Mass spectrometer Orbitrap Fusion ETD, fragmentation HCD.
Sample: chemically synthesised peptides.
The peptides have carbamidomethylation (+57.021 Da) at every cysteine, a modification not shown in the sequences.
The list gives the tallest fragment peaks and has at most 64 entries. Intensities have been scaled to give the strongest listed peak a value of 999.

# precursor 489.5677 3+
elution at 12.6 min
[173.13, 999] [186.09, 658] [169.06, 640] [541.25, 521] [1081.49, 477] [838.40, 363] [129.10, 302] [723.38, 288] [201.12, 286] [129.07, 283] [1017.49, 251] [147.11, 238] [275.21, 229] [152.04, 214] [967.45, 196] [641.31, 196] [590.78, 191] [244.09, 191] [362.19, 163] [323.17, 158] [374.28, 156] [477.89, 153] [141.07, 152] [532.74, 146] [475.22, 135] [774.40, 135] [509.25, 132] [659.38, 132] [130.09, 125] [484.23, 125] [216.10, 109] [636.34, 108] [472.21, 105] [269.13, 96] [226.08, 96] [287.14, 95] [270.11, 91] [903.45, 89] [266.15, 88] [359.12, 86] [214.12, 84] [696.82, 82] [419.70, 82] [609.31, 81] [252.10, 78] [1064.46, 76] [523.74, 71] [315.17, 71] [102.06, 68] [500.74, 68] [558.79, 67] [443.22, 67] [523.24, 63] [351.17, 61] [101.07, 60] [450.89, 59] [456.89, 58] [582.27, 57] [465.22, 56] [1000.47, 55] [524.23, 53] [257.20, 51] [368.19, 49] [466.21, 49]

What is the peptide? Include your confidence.
- GQTVNEDSM(ox)DVKK	very strong, 99%

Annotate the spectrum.
101.07: Q immonium; 102.06: E immonium; 129.10: y1-18; 130.09: y1-17; 147.11: y1; 169.06: b2-17; 173.13: int. TV-28; 186.09: b2; 201.12: int. TV; 214.12: int. VN; 216.10: int. NE-28; 226.08: int. NE-18; 244.09: int. NE; 257.20: y2-18; 269.13: b3-18; 270.11: b3-17; 275.21: y2; 287.14: b3; 315.17: int. TVN; 359.12: int. NED; 362.19: y6^2+; 368.19: b4-18; 374.28: y3; 419.70: y7^2+; 475.22: y8-18^2+; 484.23: y8^2+; 509.25: y9-64^2+; 532.74: y9-17^2+; 541.25: y9^2+; 558.79: y10-64^2+; 582.27: y10-17^2+; 590.78: y10^2+; 609.31: y11-64^2+; 636.34: y5; 641.31: y11^2+; 659.38: y6-64; 696.82: y12-17^2+; 723.38: y6; 774.40: y7-64; 838.40: y7; 903.45: y8-64; 967.45: y8; 1017.49: y9-64; 1064.46: y9-17; 1081.49: y9

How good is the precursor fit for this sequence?
That is an error of +6.4 ppm, since the calculated m/z is 489.5646.